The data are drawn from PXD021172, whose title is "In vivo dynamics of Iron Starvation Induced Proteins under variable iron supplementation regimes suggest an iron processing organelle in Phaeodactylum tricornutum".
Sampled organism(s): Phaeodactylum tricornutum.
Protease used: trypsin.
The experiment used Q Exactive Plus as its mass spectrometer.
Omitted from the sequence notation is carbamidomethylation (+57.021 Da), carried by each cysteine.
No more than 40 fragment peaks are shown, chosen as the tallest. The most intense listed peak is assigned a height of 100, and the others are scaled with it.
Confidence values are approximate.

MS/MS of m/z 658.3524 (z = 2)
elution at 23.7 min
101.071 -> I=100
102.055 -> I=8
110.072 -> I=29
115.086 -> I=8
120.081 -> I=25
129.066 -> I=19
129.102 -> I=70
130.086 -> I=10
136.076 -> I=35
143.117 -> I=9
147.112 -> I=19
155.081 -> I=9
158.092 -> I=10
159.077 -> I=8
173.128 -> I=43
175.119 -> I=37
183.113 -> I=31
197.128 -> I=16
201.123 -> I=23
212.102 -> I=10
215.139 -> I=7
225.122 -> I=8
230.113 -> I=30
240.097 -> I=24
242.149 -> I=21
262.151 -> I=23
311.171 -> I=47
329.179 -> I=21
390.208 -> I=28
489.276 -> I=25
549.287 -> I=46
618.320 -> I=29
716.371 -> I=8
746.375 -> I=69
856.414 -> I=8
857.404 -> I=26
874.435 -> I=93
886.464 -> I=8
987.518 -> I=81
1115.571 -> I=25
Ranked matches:
1. VTQLQQEVQSR	99%
Species: Phaeodactylum tricornutum
Neutral mass: 1314.690 Da
Order taken from the database: V1-T2
Peak labels: 175.119 [y1] | 262.151 [y2] | 390.208 [y3] | 489.276 [y4] | 618.320 [y5] | 746.375 [y6] | 874.435 [y7] | 987.518 [y8] | 1115.571 [y9] | 201.123 [b2] | 329.179 [b3] | 158.092 [y1-NH3] | 857.404 [y7-NH3] | 549.287 [y9-H2O 2+] | 183.113 [b2-H2O] | 311.171 [b3-H2O] | 173.128 [a2] | 212.102 [internal TQ-H2O] | 230.113 [internal TQ] | 242.149 [internal QL] | 101.071 [immonium Q] | 102.055 [immonium E]